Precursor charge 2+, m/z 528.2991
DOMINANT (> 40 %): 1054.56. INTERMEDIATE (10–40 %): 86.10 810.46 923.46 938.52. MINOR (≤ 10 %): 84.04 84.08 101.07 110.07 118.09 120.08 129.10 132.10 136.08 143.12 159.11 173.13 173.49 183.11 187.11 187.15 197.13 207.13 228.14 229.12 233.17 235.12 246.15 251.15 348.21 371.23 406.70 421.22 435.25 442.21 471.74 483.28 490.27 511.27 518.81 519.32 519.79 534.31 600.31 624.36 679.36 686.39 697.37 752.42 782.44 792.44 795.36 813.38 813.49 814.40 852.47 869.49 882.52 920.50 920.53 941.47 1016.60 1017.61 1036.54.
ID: SVPHIYIQV [99%]
PTMs: none
Molecular formula: C50H78N12O13
Theoretical neutral mass: 1054.5811 Da
Precursor error: +2.4 ppm
Explained intensity: 40%
Protein: Exocyst complex component 6 (EXOC6, Q8TAG9)
Protein positions: 484-492
Taxon: Homo sapiens
Assignments:
imm. Q-17: 84.04
imm. L/I: 86.10
imm. Q: 101.07
imm. H: 110.07
y1: 118.09
imm. Y: 136.08
a2: 159.11
b2: 187.11
y2-18: 228.14
y2-17: 229.12
y2: 246.15
PHI internal: 348.21
b4: 421.22
y7^2+: 435.25
PHIY internal: 511.27
prec-17^2+: 519.79
b5: 534.31
PHIYI internal: 624.36
b6-18: 679.36
b6: 697.37
PHIYIQ internal: 752.42
b7-18: 792.44
b7: 810.46
y7-17: 852.47
y7: 869.49
b8-18: 920.50
b8: 938.52

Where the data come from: Sample species: Homo sapiens. No protease step here; the peptides were measured undigested. Analysis was carried out on Orbitrap Fusion.